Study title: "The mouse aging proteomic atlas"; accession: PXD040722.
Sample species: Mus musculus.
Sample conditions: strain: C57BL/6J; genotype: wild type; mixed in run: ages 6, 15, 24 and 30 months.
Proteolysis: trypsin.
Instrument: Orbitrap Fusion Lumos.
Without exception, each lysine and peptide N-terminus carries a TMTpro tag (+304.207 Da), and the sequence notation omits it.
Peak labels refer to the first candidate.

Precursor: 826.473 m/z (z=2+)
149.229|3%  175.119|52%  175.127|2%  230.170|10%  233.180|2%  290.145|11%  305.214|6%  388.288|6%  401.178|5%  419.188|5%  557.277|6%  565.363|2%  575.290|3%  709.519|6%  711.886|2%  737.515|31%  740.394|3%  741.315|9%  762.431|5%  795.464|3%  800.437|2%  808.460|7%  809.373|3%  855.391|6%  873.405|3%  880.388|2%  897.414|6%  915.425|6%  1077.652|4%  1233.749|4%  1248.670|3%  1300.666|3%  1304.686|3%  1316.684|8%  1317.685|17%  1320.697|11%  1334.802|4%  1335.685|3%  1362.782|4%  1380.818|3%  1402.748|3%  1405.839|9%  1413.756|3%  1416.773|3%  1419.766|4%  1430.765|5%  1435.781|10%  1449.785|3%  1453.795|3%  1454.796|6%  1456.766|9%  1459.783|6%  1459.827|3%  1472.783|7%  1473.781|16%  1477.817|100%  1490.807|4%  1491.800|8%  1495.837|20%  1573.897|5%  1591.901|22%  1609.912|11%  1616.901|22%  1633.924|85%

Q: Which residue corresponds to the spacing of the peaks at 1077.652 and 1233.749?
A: It works out to 156.097, which fits arginine (R) (residue mass 156.101).

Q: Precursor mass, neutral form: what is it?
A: 1650.931 Da, obtained as 2 × (m/z − 1.00728).

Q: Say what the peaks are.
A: {"175.119": "y1 +R", "290.145": "y2 +D", "419.188": "y3 +E", "575.290": "y4 +R", "915.425": "y8", "737.515": "b1 +K", "1077.652": "b5", "1233.749": "b6 +R", "1477.817": "b8 +ED", "401.178": "y3-H2O", "557.277": "y4-H2O", "897.414": "y8-H2O", "709.519": "a1", "305.214": "cleaved tag"}

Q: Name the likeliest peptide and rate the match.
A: KPGGEREDR 98%

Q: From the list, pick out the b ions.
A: b1, b5, b6 and b8.

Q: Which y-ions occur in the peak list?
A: y1, y2, y3, y4 and y8.